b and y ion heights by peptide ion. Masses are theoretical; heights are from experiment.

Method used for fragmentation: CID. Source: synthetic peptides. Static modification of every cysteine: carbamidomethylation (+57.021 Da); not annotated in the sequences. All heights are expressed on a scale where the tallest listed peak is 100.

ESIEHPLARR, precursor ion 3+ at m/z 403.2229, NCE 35
166.114 1 y2^2+
175.119 14 y1
201.632 2 y3^2+
217.082 15 b2
258.174 2 y4^2+
306.701 97 y5^2+
330.166 8 b3
331.220 30 y2
347.164 1 b6^2+
375.230 86 y6^2+
402.257 1 y3
403.706 5 b7^2+
439.751 88 y7^2+
459.209 4 b4
496.293 100 y8^2+
515.341 1 y4
517.275 3 b9^2+
539.809 8 y9^2+
596.267 3 b5
612.394 1 y5
877.441 1 b8

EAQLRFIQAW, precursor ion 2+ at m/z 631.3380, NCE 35
201.087 1 b2
205.097 29 y1
276.134 51 y2
329.146 3 b3
373.203 1 b6^2+
404.193 40 y3
429.745 4 b7^2+
442.230 3 b4
467.269 1 y7^2+
493.775 14 b8^2+
517.277 7 y4
529.293 100 b9^2+
531.298 7 y8^2+
566.817 1 y9^2+
598.331 15 b5
664.345 12 y5
745.399 9 b6
820.446 10 y6
858.483 76 b7
933.531 7 y7
986.542 78 b8
1057.579 53 b9
1061.589 1 y8

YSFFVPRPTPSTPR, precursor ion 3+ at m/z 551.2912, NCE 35
175.119 1 y1
187.113 1 y3^2+
251.103 9 b2
272.172 1 y2
279.156 1 y5^2+
329.680 1 y6^2+
373.219 1 y3
378.206 1 y7^2+
398.171 2 b3
449.235 1 b7^2+
456.257 2 y8^2+
460.251 1 y4
497.761 1 b8^2+
504.783 38 y9^2+
545.239 6 b4
554.317 3 y10^2+
557.304 1 y5
596.811 1 b10^2+
627.851 35 y11^2+
640.327 1 b11^2+
644.308 7 b5
658.352 1 y6
701.385 100 y12^2+
739.377 1 b13^2+
741.361 1 b6
744.902 22 y13^2+
755.405 3 y7
897.462 1 b7
911.506 1 y8
994.515 1 b8
1095.562 1 b9

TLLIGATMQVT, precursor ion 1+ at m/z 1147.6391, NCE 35
328.223 1 b3
347.193 1 y3
441.307 1 b4
478.233 1 y4
569.366 3 b6
579.281 1 y5
650.318 1 y6
670.413 4 b7
707.339 2 y7
801.454 6 b8
820.423 3 y8
929.512 26 b9
933.507 3 y9
1028.581 100 b10
1046.591 1 y10

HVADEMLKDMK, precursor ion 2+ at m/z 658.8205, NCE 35
237.135 31 b2
278.153 19 y2
308.172 2 b3
342.145 1 b6^2+
383.204 3 y6^2+
393.180 8 y3
398.687 2 b7^2+
423.199 16 b4
462.734 3 b8^2+
505.238 2 y8^2+
520.247 9 b9^2+
521.275 10 y4
540.757 3 y9^2+
552.241 7 b5
585.768 16 b10^2+
590.291 20 y10^2+
634.359 10 y5
683.282 4 b6
765.400 7 y6
796.366 11 b7
894.442 18 y7
924.461 10 b8
1009.469 10 y8
1039.488 50 b9
1080.506 100 y9
1170.528 9 b10
1179.575 10 y10

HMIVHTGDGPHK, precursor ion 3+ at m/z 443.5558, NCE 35
135.057 1 b2^2+
147.113 19 y1
219.627 5 y4^2+
241.133 5 b4^2+
269.107 52 b2
277.140 4 y5^2+
284.172 10 y2
305.651 2 y6^2+
309.663 100 b5^2+
356.175 33 y7^2+
360.187 68 b6^2+
381.224 9 y3
382.191 23 b3
388.697 33 b7^2+
424.704 70 y8^2+
446.211 10 b8^2+
474.238 10 y9^2+
474.721 10 b9^2+
481.259 50 b4
523.248 16 b10^2+
530.780 35 y10^2+
553.273 15 y5
591.777 100 b11^2+
596.301 68 y11^2+
610.294 27 y6
618.318 23 b5
711.342 42 y7
719.366 3 b6
776.387 2 b7
891.414 2 b8
947.469 1 y9
948.436 2 b9
1045.488 4 b10

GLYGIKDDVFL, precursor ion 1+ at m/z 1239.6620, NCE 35
378.239 1 y3
391.198 5 b4
493.266 1 y4
504.282 9 b5
608.293 1 y5
632.377 7 b6
736.388 20 y6
747.404 14 b7
849.472 4 y7
862.430 28 b8
906.493 11 y8
961.499 100 b9
1069.556 14 y9
1108.567 80 b10
1182.641 1 y10

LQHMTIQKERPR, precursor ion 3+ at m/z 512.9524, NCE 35
175.119 2 y1
242.150 7 b2
272.172 2 y2
279.161 1 y4^2+
306.152 1 b5^2+
343.209 1 y5^2+
362.694 2 b6^2+
379.209 5 b3
407.238 2 y6^2+
426.723 3 b7^2+
428.273 2 y3
463.780 3 y7^2+
490.771 4 b8^2+
555.292 1 b9^2+
557.315 2 y4
579.824 14 y9^2+
611.297 2 b5
633.343 1 b10^2+
648.354 100 y10^2+
681.869 1 b11^2+
685.410 2 y5
712.383 4 y11^2+
724.381 2 b6
813.469 1 y6
852.440 1 b7
980.535 1 b8
1027.601 1 y8
1109.577 1 b9

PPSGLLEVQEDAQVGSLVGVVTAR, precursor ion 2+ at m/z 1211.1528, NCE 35
339.166 1 b4
347.204 2 y3
446.272 10 y4
452.250 7 b5
545.341 4 y5
565.334 13 b6
602.362 26 y6
686.383 1 y14^2+
694.377 30 b7
701.430 16 y7
750.904 1 y15^2+
793.445 26 b8
814.515 10 y8
814.934 10 y16^2+
864.468 1 y17^2+
901.547 13 y9
921.504 13 b9
928.989 1 y18^2+
958.568 74 y10
985.531 1 y19^2+
1050.547 16 b10
1057.636 33 y11
1070.584 1 y21^2+
1162.626 7 y23^2+
1165.573 74 b11
1185.695 20 y12
1236.611 4 b12
1256.732 100 y13
1364.669 14 b13
1371.759 39 y14
1463.738 19 b14
1500.802 29 y15
1520.759 4 b15
1607.791 2 b16
1628.860 50 y16
1720.875 3 b17
1727.929 33 y17
1819.944 11 b18
1856.971 22 y18
1876.965 1 b19
1970.055 10 y19
1976.033 5 b20

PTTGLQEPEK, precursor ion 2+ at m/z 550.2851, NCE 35
199.108 15 b2
276.155 1 y2
300.155 2 b3
315.658 1 y5^2+
357.177 2 b4
372.200 1 y6^2+
373.208 30 y3
400.711 1 y7^2+
451.235 4 y8^2+
470.261 8 b5
502.251 15 y4
598.320 6 b6
630.309 24 y5
727.362 15 b7
743.393 12 y6
800.415 39 y7
824.415 1 b8
901.463 100 y8
953.457 8 b9
1002.510 26 y9

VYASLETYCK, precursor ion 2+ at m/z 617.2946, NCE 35
263.139 27 b2
307.143 5 y2
334.176 13 b3
407.194 1 y6^2+
421.208 5 b4
470.207 14 y3
486.229 7 y8^2+
534.292 13 b5
567.760 8 y9^2+
571.254 20 y4
663.335 8 b6
700.297 40 y5
764.383 7 b7
813.381 18 y6
900.413 41 y7
927.446 3 b8
971.450 100 y8
1087.476 7 b9
1134.514 4 y9

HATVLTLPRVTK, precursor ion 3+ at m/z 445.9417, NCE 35
147.113 3 y1
174.118 1 y3^2+
205.113 1 b4^2+
209.103 14 b2
248.160 2 y2
252.169 1 y4^2+
261.655 1 b5^2+
300.695 17 y5^2+
310.151 2 b3
312.179 4 b6^2+
347.229 1 y3
357.237 6 y6^2+
407.761 8 y7^2+
409.219 9 b4
417.248 2 b8^2+
464.303 6 y8^2+
495.298 3 b9^2+
503.330 2 y4
513.837 8 y9^2+
522.303 12 b5
544.832 5 b10^2+
564.361 34 y10^2+
595.356 23 b11^2+
600.383 100 y5
623.351 19 b6
713.467 8 y6
736.435 2 b7
814.515 8 y7
833.488 1 b8
927.599 2 y8
1026.667 1 y9

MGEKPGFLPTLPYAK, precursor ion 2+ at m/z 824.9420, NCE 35
318.112 8 b3
374.178 1 b7^2+
381.213 1 y3
395.229 1 y7^2+
446.207 5 b4
478.266 21 y4
479.247 3 b9^2+
525.305 1 y9^2+
529.771 1 b10^2+
543.260 3 b5
553.816 1 y10^2+
586.313 1 b11^2+
591.350 2 y5
600.281 1 b6
602.342 1 y11^2+
634.839 1 b12^2+
666.390 14 y12^2+
692.398 1 y6
730.911 2 y13^2+
747.349 8 b7
751.889 1 b14^2+
759.422 3 y14^2+
789.451 27 y7
860.433 17 b8
902.535 11 y8
957.486 1 b9
1049.603 3 y9
1058.534 2 b10
1106.625 5 y10
1171.618 23 b11
1203.677 100 y11
1268.671 1 b12
1331.772 1 y12
1431.734 2 b13
1460.815 1 y13
1502.771 3 b14
1517.836 1 y14

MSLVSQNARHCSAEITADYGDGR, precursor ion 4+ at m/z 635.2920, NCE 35
232.140 12 y2
284.130 10 y5^2+
332.164 1 b3
341.643 6 y6^2+
347.167 12 y3
375.526 1 b10^3+
377.162 14 y7^2+
404.189 80 y4
427.686 13 y8^2+
431.232 5 b4
481.559 2 b13^3+
484.228 5 y9^2+
494.256 1 b9^2+
518.264 3 b5
524.573 6 b14^3+
562.268 9 b15^3+
562.785 8 b10^2+
567.252 41 y5
584.267 6 y11^2+
593.601 24 y16^3+
595.951 46 b16^3+
619.630 24 b17^3+
627.784 8 y12^2+
631.615 2 y17^3+
646.323 2 b6
657.972 81 b18^3+
674.301 2 y18^3+
682.279 59 y6
686.316 2 b12^2+
703.312 12 y19^3+
707.799 3 y13^2+
712.326 52 b19^3+
731.333 13 b20^3+
736.335 8 y20^3+
753.316 16 y7
760.366 7 b7
769.676 3 b21^3+
776.328 4 y14^2+
786.356 16 b14^2+
803.040 4 y22^3+
831.403 7 b8
842.898 65 b15^2+
854.364 10 y8
854.379 10 y15^2+
889.897 2 y16^2+
893.422 39 b16^2+
928.941 23 b17^2+
967.448 2 y9
986.454 100 b18^2+
987.504 34 b9
1010.948 2 y18^2+
1054.464 1 y19^2+
1096.491 1 y10
1096.497 1 b20^2+
1103.998 1 y20^2+
1124.563 1 b10
1160.540 1 y21^2+
1167.528 1 y11
1371.626 1 b12